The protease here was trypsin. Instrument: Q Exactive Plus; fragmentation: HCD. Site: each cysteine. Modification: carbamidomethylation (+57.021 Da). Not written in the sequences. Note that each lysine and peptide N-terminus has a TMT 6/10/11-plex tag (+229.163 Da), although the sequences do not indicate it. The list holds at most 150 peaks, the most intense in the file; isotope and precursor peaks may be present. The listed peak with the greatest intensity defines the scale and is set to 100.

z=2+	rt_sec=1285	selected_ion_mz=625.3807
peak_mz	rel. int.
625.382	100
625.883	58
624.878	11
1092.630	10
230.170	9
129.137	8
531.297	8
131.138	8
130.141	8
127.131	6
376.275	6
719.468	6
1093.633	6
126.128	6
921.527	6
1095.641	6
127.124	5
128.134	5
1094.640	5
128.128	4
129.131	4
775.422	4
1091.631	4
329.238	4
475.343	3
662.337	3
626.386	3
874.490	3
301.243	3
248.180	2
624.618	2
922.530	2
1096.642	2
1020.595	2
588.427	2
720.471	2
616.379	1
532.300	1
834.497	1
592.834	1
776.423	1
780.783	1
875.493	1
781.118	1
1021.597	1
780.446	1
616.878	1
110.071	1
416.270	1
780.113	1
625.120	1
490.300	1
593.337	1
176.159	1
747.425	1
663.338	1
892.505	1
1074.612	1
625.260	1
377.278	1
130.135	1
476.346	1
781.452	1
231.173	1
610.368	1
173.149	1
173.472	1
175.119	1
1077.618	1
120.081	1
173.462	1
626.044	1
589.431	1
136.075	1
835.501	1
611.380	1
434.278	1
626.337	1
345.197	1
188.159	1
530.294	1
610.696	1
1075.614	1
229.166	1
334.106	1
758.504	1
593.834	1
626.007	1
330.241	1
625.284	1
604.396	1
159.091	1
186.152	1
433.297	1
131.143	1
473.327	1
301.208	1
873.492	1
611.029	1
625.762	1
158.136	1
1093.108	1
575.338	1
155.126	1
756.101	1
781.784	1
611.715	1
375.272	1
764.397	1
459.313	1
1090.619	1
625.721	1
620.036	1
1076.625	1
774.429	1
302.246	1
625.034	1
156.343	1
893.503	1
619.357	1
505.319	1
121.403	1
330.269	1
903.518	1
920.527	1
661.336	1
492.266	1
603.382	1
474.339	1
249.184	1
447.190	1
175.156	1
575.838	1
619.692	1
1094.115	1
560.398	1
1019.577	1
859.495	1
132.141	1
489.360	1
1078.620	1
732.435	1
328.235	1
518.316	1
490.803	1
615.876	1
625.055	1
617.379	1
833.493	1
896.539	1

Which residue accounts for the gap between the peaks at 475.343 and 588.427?
The difference is 113.084, which corresponds to leucine or isoleucine (L/I), residue mass 113.084.

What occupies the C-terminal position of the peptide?
K, that is, lysine.

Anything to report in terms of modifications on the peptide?
No, none to report.

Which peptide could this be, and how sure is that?
  VSDMIVK: high, 99%

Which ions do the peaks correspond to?
precursor++ 625.382, precursor++ iso1 625.883, intact tag 230.170, reporter ion 129.137, b3+ 531.297, reporter ion 131.138, reporter ion 130.141, reporter ion 127.131, y1+ 376.275, y4+ 719.468, reporter ion 126.128, y6+ 921.527, reporter ion 127.124, reporter ion 128.134, reporter ion 128.128, reporter ion 129.131, b5+ 775.422, b1+ 329.238, y2+ 475.343, b4+ 662.337, b6+ 874.490, a1+ 301.243, y6+ iso1 922.530, y3+ 588.427, y4+ iso1 720.471, precursor-H2O++ 616.379, b3+ iso1 532.300, y5+ 834.497, b5+ iso1 776.423, b6+ iso1 875.493, precursor-H2O++ iso1 616.878, b2+ 416.270, a5+ 747.425, b4+ iso1 663.338, y1+ iso1 377.278, reporter ion 130.135, y2+ iso1 476.346, intact tag iso1 231.173, y3+ iso1 589.431, y5+ iso1 835.501, internal-SDM 334.106, b1+ iso1 330.241, reporter ion 131.143, a1+ iso1 302.246, y6-H2O+ 903.518, internal-SDMI 447.190, reporter ion iso1 132.141, precursor-H2O++ iso2 617.379

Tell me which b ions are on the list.
b1, b2, b3, b4, b5 and b6.

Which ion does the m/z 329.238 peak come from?
The signal at m/z 329.238 corresponds to b1+, namely the first residue (V), charge 1+.